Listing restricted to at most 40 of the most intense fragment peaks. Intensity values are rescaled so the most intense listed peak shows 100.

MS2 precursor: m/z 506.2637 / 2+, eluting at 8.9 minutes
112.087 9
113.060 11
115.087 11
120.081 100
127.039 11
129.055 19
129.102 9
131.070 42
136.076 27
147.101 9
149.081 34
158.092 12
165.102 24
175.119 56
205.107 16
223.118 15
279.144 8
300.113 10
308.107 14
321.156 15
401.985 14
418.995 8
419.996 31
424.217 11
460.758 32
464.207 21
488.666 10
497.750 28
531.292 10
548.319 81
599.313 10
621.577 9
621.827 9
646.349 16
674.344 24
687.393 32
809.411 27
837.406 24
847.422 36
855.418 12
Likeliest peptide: FC[+57.0215]RPIYR [highly likely]
Modifications: carbamidomethylation on C2 | Chemical formula: C46H70N14O10S | Theoretical neutral mass: 1010.5120 Da | Precursor mass error: +0.8 ppm | Backbone bonds with an ion: 4 of 6 | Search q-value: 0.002 | Residues whose order the peaks leave open: F1-C2, P4-I5
Fragment annotation: 112.087 is immonium R-NH3; 120.081 is immonium F; 136.076 is immonium Y; 158.092 is y1-NH3; 175.119 is y1; 308.107 is b2; 321.156 is y2-NH3; 424.217 is y6-NH3 2+; 464.207 is b3; 497.750 is parent-NH3 2+; 531.292 is y4-NH3; 548.319 is y4; 646.349 is a5; 674.344 is b5; 687.393 is y5-NH3; 809.411 is a6; 837.406 is b6; 847.422 is y6-NH3

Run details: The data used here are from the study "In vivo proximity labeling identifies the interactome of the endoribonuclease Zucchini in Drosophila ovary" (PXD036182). The sample is from Drosophila melanogaster. Experimental condition: material: ovary; extract: streptavidin-enriched biotinylated peptides. Cleaved with trypsin. The fragmentation method was HCD, and the measurements were made on Orbitrap Eclipse.